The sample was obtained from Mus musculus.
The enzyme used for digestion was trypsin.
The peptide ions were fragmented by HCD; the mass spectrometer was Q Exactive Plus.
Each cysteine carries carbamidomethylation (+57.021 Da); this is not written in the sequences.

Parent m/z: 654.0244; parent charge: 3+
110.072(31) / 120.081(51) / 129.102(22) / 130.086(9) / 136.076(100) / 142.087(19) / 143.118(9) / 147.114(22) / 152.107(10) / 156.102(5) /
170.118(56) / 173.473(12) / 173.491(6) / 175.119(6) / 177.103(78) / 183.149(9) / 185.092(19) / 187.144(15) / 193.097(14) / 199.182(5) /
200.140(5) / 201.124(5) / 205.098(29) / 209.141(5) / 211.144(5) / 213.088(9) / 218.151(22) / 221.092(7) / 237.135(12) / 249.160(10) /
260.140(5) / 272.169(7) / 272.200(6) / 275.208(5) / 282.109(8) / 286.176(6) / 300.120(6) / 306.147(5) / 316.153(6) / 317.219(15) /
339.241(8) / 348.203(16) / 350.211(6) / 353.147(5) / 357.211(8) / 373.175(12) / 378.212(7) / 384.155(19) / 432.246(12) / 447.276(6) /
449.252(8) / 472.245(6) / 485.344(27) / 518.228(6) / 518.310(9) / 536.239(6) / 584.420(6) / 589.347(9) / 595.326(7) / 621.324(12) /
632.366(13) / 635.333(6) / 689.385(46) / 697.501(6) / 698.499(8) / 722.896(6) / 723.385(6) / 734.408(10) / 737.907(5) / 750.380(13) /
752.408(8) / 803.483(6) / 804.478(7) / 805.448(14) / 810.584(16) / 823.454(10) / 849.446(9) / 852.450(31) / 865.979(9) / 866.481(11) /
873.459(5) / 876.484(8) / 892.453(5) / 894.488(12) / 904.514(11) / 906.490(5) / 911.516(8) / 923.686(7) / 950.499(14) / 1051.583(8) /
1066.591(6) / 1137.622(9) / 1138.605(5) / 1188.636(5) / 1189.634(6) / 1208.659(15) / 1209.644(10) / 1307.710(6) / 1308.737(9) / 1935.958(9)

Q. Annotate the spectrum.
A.
147.114  y1 +K
218.151  y2 +A
317.219  y3 +V
432.246  y4 +D
632.366  y6 +SL
689.385  y7 +G
852.450  y8 +Y
1066.591  y9 +K[+86.0368]
1137.622  y10 +A
1208.659  y11 +A
1307.710  y12 +V
722.896  y13++ +H
205.098  b2 +GF
306.147  b3 +T
752.408  b7
823.454  b8 +A
894.488  b9 +A
129.102  y1-H2O
130.086  y1-NH3
200.140  y2-H2O
201.124  y2-NH3
635.333  b6-H2O
734.408  b7-H2O
805.448  b8-H2O
876.484  b9-H2O
177.103  a2
183.149  internal PL-CO
193.097  internal YG-CO
209.141  internal HV-CO
211.144  internal PL
221.092  internal YG
237.135  internal HV
286.176  internal AK[+86.0368]
316.153  internal SLD
348.203  internal PLH
373.175  internal GSLD
447.276  internal PLHV
449.252  internal TPLH
518.310  internal PLHVA
589.347  internal PLHVAA
110.072  H immonium
120.081  F immonium
136.076  Y immonium

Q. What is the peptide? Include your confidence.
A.
#1 GFTPLHVAAK[+86.0368]YGSLDVAK (0.90)

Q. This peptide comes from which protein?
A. Ankyrin-2 (Ank2, Q8C8R3), residues 563 to 580.